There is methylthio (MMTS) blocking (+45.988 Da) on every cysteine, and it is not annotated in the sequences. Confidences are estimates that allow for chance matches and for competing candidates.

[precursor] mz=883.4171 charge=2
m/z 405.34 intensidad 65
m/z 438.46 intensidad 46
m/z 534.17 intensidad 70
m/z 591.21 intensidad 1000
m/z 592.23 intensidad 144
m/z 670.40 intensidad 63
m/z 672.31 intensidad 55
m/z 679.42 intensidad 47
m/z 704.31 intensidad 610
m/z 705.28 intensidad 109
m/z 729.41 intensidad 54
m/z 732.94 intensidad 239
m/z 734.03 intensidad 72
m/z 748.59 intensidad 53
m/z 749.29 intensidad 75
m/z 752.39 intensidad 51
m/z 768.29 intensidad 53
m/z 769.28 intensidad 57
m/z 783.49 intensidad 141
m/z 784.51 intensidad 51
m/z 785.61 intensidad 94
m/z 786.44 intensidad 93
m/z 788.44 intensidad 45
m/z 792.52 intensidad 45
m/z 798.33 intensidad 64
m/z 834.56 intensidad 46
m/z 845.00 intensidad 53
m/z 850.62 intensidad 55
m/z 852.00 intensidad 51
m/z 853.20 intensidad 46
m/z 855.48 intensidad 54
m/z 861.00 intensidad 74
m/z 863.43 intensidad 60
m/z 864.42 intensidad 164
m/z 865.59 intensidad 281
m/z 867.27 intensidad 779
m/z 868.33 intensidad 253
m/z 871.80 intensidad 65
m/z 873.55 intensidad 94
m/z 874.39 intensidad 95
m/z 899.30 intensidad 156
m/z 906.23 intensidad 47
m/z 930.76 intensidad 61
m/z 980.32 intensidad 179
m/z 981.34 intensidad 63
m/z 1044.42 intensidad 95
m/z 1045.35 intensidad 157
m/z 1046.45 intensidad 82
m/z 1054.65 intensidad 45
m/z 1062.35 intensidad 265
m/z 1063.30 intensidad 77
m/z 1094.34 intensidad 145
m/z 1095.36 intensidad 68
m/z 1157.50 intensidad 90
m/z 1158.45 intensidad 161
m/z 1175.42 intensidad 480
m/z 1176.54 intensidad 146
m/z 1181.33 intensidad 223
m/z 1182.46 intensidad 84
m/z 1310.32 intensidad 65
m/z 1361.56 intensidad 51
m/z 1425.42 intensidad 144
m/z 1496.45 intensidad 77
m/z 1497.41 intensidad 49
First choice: GLVADESNLYIGEDDR (confident)
Formula: C74H116N20O30 | Calculated mass: 1764.8166 Da | Precursor mass error: +1.7 ppm | Intensity explained: 70% | Backbone bonds with an ion: 12 of 15 | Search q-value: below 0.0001 | Protein: CRAL-TRIO domain-containing protein (BEMITA_LOCUS12942, A0A9P0ANP4) | Location: 27-42 | Residues the ladder does not order: G1-L2, D14-R16
Ion assignments:
m/z 405.34 intensidad 65 "?"
m/z 438.46 intensidad 46 "?"
m/z 534.17 intensidad 70 "y4"
m/z 591.21 intensidad 1000 "y5 or y10²⁺"
m/z 592.23 intensidad 144 "?"
m/z 670.40 intensidad 63 "?"
m/z 672.31 intensidad 55 "b7"
m/z 679.42 intensidad 47 "?"
m/z 704.31 intensidad 610 "y6"
m/z 705.28 intensidad 109 "y6+i"
m/z 729.41 intensidad 54 "?"
m/z 732.94 intensidad 239 "?"
m/z 734.03 intensidad 72 "?"
m/z 748.59 intensidad 53 "?"
m/z 749.29 intensidad 75 "?"
m/z 752.39 intensidad 51 "?"
m/z 768.29 intensidad 53 "b8-H2O"
m/z 769.28 intensidad 57 "b8-NH3"
m/z 783.49 intensidad 141 "?"
m/z 784.51 intensidad 51 "?"
m/z 785.61 intensidad 94 "?"
m/z 786.44 intensidad 93 "?"
m/z 788.44 intensidad 45 "?"
m/z 792.52 intensidad 45 "?"
m/z 798.33 intensidad 64 "y14²⁺"
m/z 834.56 intensidad 46 "?"
m/z 845.00 intensidad 53 "?"
m/z 850.62 intensidad 55 "?"
m/z 852.00 intensidad 51 "?"
m/z 853.20 intensidad 46 "?"
m/z 855.48 intensidad 54 "?"
m/z 861.00 intensidad 74 "?"
m/z 863.43 intensidad 60 "?"
m/z 864.42 intensidad 164 "?"
m/z 865.59 intensidad 281 "?"
m/z 867.27 intensidad 779 "y7"
m/z 868.33 intensidad 253 "y7+i"
m/z 871.80 intensidad 65 "?"
m/z 873.55 intensidad 94 "?"
m/z 874.39 intensidad 95 "precursor-H2O²⁺"
m/z 899.30 intensidad 156 "b9"
m/z 906.23 intensidad 47 "?"
m/z 930.76 intensidad 61 "?"
m/z 980.32 intensidad 179 "y8"
m/z 981.34 intensidad 63 "y8+i"
m/z 1044.42 intensidad 95 "b10-H2O"
m/z 1045.35 intensidad 157 "b10-NH3"
m/z 1046.45 intensidad 82 "b10-NH3+i"
m/z 1054.65 intensidad 45 "?"
m/z 1062.35 intensidad 265 "b10"
m/z 1063.30 intensidad 77 "b10+i"
m/z 1094.34 intensidad 145 "y9"
m/z 1095.36 intensidad 68 "y9+i"
m/z 1157.50 intensidad 90 "b11-H2O"
m/z 1158.45 intensidad 161 "b11-NH3"
m/z 1175.42 intensidad 480 "b11"
m/z 1176.54 intensidad 146 "b11+i"
m/z 1181.33 intensidad 223 "y10"
m/z 1182.46 intensidad 84 "y10+i"
m/z 1310.32 intensidad 65 "y11"
m/z 1361.56 intensidad 51 "b13"
m/z 1425.42 intensidad 144 "y12"
m/z 1496.45 intensidad 77 "y13"
m/z 1497.41 intensidad 49 "y13+i"

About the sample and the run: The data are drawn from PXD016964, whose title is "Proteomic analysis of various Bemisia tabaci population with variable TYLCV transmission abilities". Organism of origin: Bemisia tabaci. The sample: material: whole adult insects; medium: cotton seedlings. Enzyme used for proteolysis: trypsin. Note that the instrument was LTQ Orbitrap Velos. MS2 resolution: low (0.5 m/z tolerance).